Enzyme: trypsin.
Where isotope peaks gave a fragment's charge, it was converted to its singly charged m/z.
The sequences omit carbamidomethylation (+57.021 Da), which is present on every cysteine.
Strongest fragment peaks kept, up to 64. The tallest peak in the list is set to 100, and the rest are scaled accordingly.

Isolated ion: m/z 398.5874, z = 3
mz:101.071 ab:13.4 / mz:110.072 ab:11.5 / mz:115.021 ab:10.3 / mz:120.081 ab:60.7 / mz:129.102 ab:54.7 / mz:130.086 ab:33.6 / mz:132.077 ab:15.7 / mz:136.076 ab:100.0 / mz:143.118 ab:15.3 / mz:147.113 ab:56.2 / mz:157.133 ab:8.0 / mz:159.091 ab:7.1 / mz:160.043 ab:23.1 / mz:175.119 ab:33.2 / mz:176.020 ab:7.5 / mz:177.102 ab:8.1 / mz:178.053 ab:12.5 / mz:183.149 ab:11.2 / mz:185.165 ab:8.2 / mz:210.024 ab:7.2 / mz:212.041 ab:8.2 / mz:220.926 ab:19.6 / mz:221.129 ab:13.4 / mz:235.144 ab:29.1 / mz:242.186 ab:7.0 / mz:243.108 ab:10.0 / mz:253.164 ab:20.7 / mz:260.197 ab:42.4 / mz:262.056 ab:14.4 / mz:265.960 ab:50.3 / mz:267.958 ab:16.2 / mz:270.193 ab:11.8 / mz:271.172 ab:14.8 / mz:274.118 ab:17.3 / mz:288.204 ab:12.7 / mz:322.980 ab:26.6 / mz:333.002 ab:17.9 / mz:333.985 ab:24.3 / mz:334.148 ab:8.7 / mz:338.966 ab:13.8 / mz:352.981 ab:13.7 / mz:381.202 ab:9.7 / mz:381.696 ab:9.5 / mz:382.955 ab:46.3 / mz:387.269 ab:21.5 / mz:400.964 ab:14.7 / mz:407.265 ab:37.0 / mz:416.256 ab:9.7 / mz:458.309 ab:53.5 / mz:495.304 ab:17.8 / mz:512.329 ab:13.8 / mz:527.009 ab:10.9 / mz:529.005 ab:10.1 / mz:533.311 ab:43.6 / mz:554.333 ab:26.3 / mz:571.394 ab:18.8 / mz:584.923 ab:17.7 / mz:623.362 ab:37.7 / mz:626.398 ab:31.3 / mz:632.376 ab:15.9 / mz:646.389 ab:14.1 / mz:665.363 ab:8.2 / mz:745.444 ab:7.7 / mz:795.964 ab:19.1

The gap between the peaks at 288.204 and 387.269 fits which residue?
Peak-to-peak difference 99.065; matches valine (V), residue mass 99.068.

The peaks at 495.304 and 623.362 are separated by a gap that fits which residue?
With a residue mass of 128.059, glutamine (Q) matches the gap of 128.058.

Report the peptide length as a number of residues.
Residues: 10.

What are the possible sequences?
1) LRPQQLAVLR	0.99

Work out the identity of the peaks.
458.309: y4 | 623.362: b5 | 175.119: y1 | 387.269: y3 | 253.164: b2-NH3 | 571.394: y5 | 495.304: b4 | 101.071: immonium Q | 288.204: y2 | 270.193: b2

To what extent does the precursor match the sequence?
m/z calculated: 398.5874. Resulting error: 0.0 ppm.

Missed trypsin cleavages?
Missed cleavages: none.